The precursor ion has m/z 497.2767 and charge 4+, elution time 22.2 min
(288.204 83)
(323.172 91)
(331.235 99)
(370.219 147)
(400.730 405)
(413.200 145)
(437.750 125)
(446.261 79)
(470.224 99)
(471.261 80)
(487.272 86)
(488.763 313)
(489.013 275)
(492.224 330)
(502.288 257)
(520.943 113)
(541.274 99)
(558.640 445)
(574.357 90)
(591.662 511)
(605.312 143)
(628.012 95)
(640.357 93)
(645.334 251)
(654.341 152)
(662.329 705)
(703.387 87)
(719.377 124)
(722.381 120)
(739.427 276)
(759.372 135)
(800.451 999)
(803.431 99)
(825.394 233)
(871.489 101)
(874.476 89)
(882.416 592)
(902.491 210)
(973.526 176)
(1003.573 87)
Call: NVVIRPLC(+57.02)YAPEKDIAK [near certain]
Modifications: carbamidomethylation on C8 | Mass error: +0.4 ppm | Share of listed intensity explained: 39% | Protein: tRNA-cytidine(32) 2-sulfurtransferase (ttcA, Q1CZQ8) | Position in protein: 175-191 | Neutral mass: 1985.078 Da
Identified fragments:
m/z 331.235: y3
m/z 446.261: y4
m/z 574.357: y5
m/z 800.451: y7
m/z 400.730: y7(2+)
m/z 871.489: y8
m/z 654.341: y11(2+)
m/z 520.943: y13(3+)
m/z 558.640: y14(3+)
m/z 591.662: y15(3+)
m/z 645.334: y11-H2O(2+)
m/z 470.224: int. PEKD
Likely interfering peptide: LGYGIMDAR [z=2] - y4 492.224, y5 605.312, y6 662.329, y7 825.394, y8 882.416

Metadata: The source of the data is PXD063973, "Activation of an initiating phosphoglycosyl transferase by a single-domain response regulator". The sample was obtained from Myxococcus xanthus DK 1622. Sample conditions: strain: DK1622 background; material: cells. Protease: trypsin. Acquisition: HCD on Orbitrap Exploris 480.